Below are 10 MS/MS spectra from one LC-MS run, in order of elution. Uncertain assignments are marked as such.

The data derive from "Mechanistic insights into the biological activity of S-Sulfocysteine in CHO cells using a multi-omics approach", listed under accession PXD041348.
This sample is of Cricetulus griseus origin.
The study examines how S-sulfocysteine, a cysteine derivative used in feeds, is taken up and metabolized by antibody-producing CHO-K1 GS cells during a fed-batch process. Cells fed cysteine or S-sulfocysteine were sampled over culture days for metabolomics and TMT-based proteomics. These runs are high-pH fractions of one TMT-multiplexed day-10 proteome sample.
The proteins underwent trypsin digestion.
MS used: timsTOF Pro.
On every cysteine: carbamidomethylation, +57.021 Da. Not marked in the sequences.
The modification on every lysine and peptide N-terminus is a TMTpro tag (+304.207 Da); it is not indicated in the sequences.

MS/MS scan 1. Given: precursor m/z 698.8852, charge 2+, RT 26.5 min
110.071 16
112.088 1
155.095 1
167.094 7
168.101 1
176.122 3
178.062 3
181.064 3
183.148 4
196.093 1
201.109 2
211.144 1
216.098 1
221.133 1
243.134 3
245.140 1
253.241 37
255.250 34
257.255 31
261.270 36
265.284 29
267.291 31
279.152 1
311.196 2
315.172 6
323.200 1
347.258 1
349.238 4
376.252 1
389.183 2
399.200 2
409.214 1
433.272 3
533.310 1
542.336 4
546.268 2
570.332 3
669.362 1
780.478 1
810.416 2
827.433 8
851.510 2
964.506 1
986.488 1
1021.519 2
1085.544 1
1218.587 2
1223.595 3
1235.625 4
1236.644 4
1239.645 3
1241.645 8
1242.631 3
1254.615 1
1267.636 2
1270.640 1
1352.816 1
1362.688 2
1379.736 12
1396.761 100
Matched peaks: 110.071: H immonium, 112.088: R-NH3 immonium, 376.252: b1, 433.272: b2, 542.336: a3, 546.268: y4, 570.332: b3, 780.478: b5, 810.416: y7-NH3, 827.433: y7, 851.510: b6, 964.506: y8, 1021.519: y9, 1396.761: prec
Match: AGHPLAQNER - 65%

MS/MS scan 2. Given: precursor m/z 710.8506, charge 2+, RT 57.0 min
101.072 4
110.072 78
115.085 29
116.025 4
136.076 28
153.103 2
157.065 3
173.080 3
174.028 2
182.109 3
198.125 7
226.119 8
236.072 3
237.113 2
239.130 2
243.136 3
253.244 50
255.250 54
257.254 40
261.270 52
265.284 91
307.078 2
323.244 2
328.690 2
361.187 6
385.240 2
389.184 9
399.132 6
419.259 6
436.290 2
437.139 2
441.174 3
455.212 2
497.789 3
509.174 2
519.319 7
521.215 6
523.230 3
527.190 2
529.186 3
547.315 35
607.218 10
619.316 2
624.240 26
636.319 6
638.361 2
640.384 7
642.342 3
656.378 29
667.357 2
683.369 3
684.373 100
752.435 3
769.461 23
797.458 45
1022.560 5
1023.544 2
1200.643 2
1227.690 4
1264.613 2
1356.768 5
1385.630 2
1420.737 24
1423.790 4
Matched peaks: 101.072: Q immonium, 110.072: H immonium, 136.076: Y immonium, 198.125: PQ-CO internal, 226.119: PQ internal, 236.072: y2, 389.184: PQY internal, 399.132: y3, 419.259: b1, 519.319: a2, 527.190: y4, 547.315: b2, 607.218: y5-NH3, 624.240: y5, 656.378: a3, 684.373: b3, 769.461: a4, 797.458: b4, 1022.560: b6
Match: NQHIPQYCG - 99%

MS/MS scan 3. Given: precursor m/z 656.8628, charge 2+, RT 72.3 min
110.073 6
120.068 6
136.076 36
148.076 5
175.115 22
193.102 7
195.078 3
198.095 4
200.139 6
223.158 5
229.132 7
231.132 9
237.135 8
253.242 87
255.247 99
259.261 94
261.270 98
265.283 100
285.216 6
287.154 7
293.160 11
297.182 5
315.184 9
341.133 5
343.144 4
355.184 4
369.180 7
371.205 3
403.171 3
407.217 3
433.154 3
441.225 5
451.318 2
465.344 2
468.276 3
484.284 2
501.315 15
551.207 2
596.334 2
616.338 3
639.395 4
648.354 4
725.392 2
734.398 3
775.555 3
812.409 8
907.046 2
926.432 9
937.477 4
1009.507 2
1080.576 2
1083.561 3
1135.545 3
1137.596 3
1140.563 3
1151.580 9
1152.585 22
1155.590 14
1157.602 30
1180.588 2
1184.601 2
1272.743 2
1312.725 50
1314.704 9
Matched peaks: 136.076: Y immonium, 484.284: y4-NH3, 501.315: y4, 596.334: b3, 616.338: y5, 648.354: prec-NH3 2+, 812.409: b5, 937.477: y8
Match: AGYTDNLVR - 60%

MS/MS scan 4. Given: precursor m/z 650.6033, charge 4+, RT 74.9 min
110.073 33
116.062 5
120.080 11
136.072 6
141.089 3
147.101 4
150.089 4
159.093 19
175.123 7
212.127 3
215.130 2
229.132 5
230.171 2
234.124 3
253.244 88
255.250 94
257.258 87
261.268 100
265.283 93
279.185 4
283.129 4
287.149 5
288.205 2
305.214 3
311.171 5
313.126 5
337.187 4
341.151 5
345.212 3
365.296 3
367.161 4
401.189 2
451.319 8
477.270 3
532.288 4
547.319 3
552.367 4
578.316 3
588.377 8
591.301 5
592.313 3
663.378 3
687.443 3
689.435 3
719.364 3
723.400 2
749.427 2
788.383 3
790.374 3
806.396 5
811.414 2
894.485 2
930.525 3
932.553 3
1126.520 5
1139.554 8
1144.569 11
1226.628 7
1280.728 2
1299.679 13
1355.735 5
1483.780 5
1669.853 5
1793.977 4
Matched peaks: 110.073: H immonium, 159.093: W immonium, 305.214: cleaved tag, 451.319: y1, 578.316: b3, 588.377: y2, 687.443: y3, 930.525: y5, 1355.735: b7, 1483.780: b8, 1669.853: b9
Match: GTDTDKEQWNEVHK - 80%

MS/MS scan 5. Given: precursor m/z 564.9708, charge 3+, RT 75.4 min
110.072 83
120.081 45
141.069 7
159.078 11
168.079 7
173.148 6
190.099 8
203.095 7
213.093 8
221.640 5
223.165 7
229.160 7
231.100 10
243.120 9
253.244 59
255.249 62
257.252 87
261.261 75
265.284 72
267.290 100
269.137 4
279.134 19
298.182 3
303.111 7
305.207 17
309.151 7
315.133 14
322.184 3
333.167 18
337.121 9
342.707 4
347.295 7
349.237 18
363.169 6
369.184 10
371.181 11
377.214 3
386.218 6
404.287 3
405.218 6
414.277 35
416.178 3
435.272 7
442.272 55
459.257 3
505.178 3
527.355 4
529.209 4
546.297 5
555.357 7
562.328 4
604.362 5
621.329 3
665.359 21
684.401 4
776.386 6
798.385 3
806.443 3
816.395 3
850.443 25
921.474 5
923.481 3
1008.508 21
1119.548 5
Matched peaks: 110.072: H immonium, 120.081: F immonium, 221.640: b1 2+, 322.184: y2, 342.707: b3 2+, 377.214: b4-H2O 2+, 386.218: b4 2+, 414.277: a1, 416.178: GQTE internal, 435.272: y3, 442.272: b1, 527.355: a2, 546.297: y4-H2O, 555.357: b2, 665.359: y5, 684.401: b3, 776.386: y6-NH3, 850.443: y7, 921.474: y8, 1008.508: y9, 1119.548: y10-H2O
Match: HLESAGQTEIFR selected as M+1 - 99%

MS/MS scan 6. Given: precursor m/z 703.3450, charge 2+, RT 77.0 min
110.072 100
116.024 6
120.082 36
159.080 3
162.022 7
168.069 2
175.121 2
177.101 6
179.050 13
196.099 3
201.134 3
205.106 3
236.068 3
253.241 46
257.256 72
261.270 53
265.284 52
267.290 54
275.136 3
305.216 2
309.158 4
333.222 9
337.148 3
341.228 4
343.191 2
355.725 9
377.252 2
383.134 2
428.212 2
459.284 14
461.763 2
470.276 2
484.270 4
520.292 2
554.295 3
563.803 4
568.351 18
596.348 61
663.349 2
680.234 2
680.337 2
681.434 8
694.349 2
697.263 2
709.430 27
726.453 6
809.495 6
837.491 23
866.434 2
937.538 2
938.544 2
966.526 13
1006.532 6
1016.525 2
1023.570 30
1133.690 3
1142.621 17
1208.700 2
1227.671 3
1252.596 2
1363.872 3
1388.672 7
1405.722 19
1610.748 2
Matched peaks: 110.072: H immonium, 120.082: F immonium, 179.050: y1, 236.068: y2, 305.216: cleaved tag, 383.134: y3, 428.212: LQEG internal, 459.284: b2, 568.351: a3, 596.348: b3, 680.234: y6-NH3, 681.434: a4, 694.349: prec-H2O 2+, 697.263: y6, 709.430: b4, 809.495: a5, 837.491: b5, 966.526: b6, 1006.532: b7-NH3, 1023.570: b7
Match: PGHLQEGFGC - 99%

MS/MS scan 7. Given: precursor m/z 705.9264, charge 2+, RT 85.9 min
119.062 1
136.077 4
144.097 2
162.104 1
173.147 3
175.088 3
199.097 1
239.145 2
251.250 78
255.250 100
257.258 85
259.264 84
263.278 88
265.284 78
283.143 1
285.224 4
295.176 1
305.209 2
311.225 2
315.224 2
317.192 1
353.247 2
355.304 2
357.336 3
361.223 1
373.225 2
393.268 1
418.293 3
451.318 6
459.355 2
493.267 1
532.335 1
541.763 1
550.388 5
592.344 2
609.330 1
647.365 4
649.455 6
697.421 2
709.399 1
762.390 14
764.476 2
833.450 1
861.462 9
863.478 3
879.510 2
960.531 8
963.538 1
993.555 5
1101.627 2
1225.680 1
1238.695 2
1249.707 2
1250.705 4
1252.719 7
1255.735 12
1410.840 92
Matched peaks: 418.293: b1, 451.318: y1, 532.335: b2, 550.388: y2, 647.365: b3, 649.455: y3, 697.421: prec-NH3 2+, 762.390: b4, 764.476: y4, 861.462: b5, 879.510: y5, 960.531: b6, 993.555: y6, 1410.840: prec
Match: LNDDVVK - 85%

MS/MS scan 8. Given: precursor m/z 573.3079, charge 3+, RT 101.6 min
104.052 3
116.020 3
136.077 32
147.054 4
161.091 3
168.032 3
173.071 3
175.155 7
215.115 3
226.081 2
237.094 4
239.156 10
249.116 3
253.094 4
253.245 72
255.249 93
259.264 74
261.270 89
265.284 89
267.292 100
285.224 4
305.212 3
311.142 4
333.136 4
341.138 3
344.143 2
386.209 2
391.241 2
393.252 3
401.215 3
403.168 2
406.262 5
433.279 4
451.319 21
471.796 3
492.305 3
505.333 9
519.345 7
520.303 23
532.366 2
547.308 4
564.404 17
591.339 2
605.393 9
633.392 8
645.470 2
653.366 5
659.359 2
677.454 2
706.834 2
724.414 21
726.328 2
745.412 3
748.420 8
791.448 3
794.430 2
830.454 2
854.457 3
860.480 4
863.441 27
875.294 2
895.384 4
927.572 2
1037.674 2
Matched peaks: 104.052: M immonium, 305.212: cleaved tag, 406.262: b1, 451.319: y1, 492.305: a3, 520.303: b3, 564.404: y2, 605.393: a4, 633.392: b4, 748.420: b5, 863.441: b6
Match: TGGIDDMCLK - 90%

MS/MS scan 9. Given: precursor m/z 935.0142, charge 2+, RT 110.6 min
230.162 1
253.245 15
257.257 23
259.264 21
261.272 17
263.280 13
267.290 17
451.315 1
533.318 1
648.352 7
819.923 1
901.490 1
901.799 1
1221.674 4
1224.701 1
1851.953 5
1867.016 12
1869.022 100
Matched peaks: 451.315: y1, 533.318: b2, 648.352: b3, 1221.674: y8, 1869.022: prec
Match: EVDPPSDLNFK - 65%

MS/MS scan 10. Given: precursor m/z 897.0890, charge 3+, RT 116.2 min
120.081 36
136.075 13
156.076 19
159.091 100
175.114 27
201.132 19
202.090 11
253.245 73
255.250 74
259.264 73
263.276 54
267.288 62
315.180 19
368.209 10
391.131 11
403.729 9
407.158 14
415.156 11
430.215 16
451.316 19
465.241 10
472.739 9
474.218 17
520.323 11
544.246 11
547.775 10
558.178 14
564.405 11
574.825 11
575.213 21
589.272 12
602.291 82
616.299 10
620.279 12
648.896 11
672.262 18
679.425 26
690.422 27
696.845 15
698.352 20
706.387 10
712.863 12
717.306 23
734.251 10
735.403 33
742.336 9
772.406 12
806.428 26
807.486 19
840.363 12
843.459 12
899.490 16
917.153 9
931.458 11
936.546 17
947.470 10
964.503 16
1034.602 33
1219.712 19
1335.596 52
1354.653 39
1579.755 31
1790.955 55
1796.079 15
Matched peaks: 120.081: F immonium, 602.291: y5, 717.306: y6, 735.403: b4, 806.428: b5, 931.458: y8, 947.470: b7-NH3, 964.503: b7, 1335.596: y11, 1354.653: b10
Match: TNSQASAENFPFCTIDPNESR - 90%